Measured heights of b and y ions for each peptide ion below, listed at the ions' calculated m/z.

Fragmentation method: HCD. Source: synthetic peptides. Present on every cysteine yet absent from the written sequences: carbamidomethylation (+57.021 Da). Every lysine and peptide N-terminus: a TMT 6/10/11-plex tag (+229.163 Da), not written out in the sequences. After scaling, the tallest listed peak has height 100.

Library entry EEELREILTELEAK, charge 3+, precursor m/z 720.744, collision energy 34
- Masse 359.213 Int. 17 <b1>
- Masse 376.276 Int. 41 <y1>
- Masse 443.745 Int. 24 <b5++>
- Masse 447.313 Int. 84 <y2>
- Masse 460.269 Int. 2 <y6++>
- Masse 488.255 Int. 21 <b2>
- Masse 508.267 Int. 18 <b6++>
- Masse 564.809 Int. 19 <b7++>
- Masse 576.355 Int. 67 <y3>
- Masse 617.298 Int. 68 <b3>
- Masse 621.351 Int. 22 <b8++>
- Masse 671.874 Int. 17 <b9++>
- Masse 689.440 Int. 63 <y4>
- Masse 715.924 Int. 5 <y10++>
- Masse 730.382 Int. 16 <b4>
- Masse 736.396 Int. 79 <b10++>
- Masse 772.466 Int. 100 <y11++>
- Masse 792.938 Int. 30 <b11++>
- Masse 818.482 Int. 26 <y5>
- Masse 836.988 Int. 17 <y12++>
- Masse 857.459 Int. 63 <b12++>
- Masse 892.978 Int. 20 <b13++>
- Masse 901.509 Int. 32 <y13++>
- Masse 919.530 Int. 36 <y6>
- Masse 1032.614 Int. 17 <y7>
- Masse 1128.610 Int. 3 <b7>
- Masse 1145.698 Int. 8 <y8>
- Masse 1274.740 Int. 7 <y9>
- Masse 1471.784 Int. 6 <b10>
- Masse 1713.911 Int. 2 <b12>

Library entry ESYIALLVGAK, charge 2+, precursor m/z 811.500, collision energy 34
- Masse 359.213 Int. 41 <b1>
- Masse 376.276 Int. 61 <y1>
- Masse 446.245 Int. 22 <b2>
- Masse 504.334 Int. 100 <y3>
- Masse 603.403 Int. 53 <y4>
- Masse 609.308 Int. 47 <b3>
- Masse 716.487 Int. 50 <y5>
- Masse 722.392 Int. 33 <b4>
- Masse 793.429 Int. 64 <b5>
- Masse 829.571 Int. 33 <y6>
- Masse 900.608 Int. 56 <y7>
- Masse 906.513 Int. 81 <b6>
- Masse 1019.597 Int. 61 <b7>
- Masse 1118.666 Int. 42 <b8>

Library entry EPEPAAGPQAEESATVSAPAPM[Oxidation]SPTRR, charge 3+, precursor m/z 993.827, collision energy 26
- Masse 359.213 Int. 100 <b1>
- Masse 585.308 Int. 33 <b3>
- Masse 1198.087 Int. 33 <y24++>
- Masse 1311.135 Int. 100 <y26++>